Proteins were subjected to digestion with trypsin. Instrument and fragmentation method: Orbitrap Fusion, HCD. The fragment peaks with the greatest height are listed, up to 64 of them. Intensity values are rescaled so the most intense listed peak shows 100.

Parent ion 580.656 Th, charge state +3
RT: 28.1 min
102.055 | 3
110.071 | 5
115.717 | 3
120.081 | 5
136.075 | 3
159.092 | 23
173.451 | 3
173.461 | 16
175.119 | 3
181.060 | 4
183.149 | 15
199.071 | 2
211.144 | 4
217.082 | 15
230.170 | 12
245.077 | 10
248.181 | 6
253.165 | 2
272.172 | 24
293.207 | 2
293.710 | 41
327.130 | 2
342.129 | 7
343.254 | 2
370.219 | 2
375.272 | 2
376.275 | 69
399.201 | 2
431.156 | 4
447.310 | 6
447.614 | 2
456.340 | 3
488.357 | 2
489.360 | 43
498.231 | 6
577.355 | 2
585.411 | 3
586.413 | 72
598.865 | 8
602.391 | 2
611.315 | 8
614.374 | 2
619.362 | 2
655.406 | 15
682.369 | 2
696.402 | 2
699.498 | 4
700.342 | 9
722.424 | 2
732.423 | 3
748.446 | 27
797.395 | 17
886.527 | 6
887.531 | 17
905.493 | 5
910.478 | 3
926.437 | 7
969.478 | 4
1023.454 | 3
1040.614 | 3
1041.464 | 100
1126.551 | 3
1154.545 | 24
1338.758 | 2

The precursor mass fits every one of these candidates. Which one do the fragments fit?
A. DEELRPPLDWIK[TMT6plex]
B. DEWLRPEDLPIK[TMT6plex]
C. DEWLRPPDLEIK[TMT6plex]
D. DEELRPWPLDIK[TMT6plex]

Final answer: B, DEWLRPEDLPIK[TMT6plex].

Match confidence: high
Ions assigned:
  102.055 imm(E)
  159.092 imm(W)
  183.149 internal LP-28
  211.144 internal LP
  217.082 a2
  230.170 cleaved tag
  245.077 b2
  293.710 y3^2
  342.129 internal PED
  376.275 y1
  399.201 b6^2
  431.156 b3
  489.360 y2
  498.231 internal RPED
  586.413 y3
  598.865 y8^2
  655.406 y9^2
  699.498 y4
  700.342 b5
  748.446 y10^2
  797.395 b6
  926.437 b7
  1023.454 b8-18
  1040.614 y7
  1041.464 b8
  1126.551 a9
  1154.545 b9